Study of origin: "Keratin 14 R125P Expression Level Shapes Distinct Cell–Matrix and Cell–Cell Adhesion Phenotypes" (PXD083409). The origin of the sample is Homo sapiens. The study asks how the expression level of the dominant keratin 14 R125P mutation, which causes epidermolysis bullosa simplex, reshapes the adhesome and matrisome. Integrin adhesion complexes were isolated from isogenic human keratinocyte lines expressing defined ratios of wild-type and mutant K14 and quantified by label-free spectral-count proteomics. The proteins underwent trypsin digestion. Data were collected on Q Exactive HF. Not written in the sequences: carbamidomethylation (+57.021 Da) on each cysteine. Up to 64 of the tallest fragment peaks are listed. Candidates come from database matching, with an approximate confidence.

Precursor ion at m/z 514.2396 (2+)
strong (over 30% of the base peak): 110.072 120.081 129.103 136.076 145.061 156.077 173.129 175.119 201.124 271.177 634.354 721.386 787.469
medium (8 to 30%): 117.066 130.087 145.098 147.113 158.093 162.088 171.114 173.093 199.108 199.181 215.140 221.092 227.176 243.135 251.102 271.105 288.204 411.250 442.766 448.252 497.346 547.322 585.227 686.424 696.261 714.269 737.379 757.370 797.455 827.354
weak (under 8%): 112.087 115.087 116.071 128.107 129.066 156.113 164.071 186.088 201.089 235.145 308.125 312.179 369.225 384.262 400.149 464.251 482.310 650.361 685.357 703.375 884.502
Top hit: SLLEGQEDH [confident, 99%]
Mods: none
Formula: C42H66N12O18
Matched intensity: 23%
Bond coverage: 6 of 8
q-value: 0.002
Protein: Keratin, type I cytoskeletal 19 (KRT19, P08727)
Protein's organism: Homo sapiens
Neutral mass: 1026.465 Da
Residues the ladder does not order: S1-L2, G5-Q6
Explained peaks:
173.129: a2
201.124: b2
110.072: immonium H
156.077: y1
585.227: y5
827.354: y7
714.269: y6
271.105: y2
696.261: y6-H2O
757.370: b7
400.149: y3